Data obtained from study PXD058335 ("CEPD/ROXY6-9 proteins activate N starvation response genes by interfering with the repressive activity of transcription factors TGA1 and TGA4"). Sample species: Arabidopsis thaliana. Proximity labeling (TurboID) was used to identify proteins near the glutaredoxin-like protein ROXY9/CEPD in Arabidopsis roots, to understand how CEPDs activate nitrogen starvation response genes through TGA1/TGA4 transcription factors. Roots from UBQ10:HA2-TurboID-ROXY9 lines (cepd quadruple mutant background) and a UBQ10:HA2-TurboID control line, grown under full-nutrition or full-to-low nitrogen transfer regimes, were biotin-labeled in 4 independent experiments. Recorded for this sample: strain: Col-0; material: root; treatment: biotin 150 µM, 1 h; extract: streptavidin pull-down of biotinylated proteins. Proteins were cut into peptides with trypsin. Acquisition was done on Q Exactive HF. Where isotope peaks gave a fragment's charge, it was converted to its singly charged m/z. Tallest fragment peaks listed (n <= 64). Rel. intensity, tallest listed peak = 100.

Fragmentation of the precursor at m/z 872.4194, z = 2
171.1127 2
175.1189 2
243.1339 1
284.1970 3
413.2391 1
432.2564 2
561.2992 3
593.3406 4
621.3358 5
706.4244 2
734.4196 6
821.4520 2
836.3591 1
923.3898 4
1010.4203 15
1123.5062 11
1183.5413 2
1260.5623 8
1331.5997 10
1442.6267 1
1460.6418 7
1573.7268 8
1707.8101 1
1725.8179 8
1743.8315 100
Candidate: GILEAHLSSC[Carbamidomethyl]DEKER
Confidence: 99%
Formula: C71H118N22O27S; Theoretical neutral mass: 1742.8257 Da; Error: -0.9 ppm; Matched intensity: 96%; Cleavages seen: 11 of 14; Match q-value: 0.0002; Order not shown by the fragments: G1-I2, C10-D11, K13-E14
Labelled peaks:
171.1127 2 b2
175.1189 2 y1
243.1339 1 internal LE
284.1970 3 b3
413.2391 1 b4
432.2564 2 y3
561.2992 3 y4
593.3406 4 a6
621.3358 5 b6
706.4244 2 a7
734.4196 6 b7
821.4520 2 b8
836.3591 1 y6
923.3898 4 y7
1010.4203 15 y8
1123.5062 11 y9
1183.5413 2 b11
1260.5623 8 y10
1331.5997 10 y11
1442.6267 1 y12-H2O
1460.6418 7 y12
1573.7268 8 y13
1707.8101 1 ?
1725.8179 8 ?
1743.8315 100 p